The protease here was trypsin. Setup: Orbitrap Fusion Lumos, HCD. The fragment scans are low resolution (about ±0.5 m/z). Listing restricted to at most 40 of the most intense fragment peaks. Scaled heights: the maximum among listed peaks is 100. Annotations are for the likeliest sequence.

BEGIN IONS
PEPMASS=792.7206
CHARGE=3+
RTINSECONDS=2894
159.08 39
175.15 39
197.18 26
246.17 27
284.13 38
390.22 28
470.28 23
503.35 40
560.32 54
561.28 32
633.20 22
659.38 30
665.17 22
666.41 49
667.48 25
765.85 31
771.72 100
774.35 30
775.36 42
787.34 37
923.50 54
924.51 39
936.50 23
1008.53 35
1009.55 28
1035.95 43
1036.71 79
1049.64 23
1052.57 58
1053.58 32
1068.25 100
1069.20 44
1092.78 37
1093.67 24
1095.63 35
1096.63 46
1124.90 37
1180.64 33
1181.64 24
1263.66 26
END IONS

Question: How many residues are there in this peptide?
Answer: The peptide is 19 residues long.

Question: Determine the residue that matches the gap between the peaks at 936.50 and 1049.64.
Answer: The gap amounts to 113.14; the matching residue is leucine or isoleucine (L/I) at residue mass 113.08.

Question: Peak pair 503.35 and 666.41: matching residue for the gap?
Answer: It works out to 163.06, which fits tyrosine (Y) (residue mass 163.06).

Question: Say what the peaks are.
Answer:
- 175.15: y1
- 390.22: y3
- 503.35: y4
- 666.41: y5
- 923.50: y7
- 1052.57: y8
- 1180.64: y9
- 1068.25: y17++
- 1124.90: y18++
- 936.50: b8
- 1049.64: b9
- 633.20: y15-H2O+++
- 667.48: y5 isotope
- 924.51: y7 isotope
- 1053.58: y8 isotope
- 1181.64: y9 isotope

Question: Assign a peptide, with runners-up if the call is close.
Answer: KIGYSEEEIM[Oxidation]KEEQYLTNR (0.99)

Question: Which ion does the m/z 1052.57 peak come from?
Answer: m/z 1052.57 is identified as y8, representing the last 8 residues (EEQYLTNR), charge 1+.

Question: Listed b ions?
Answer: b8 and b9.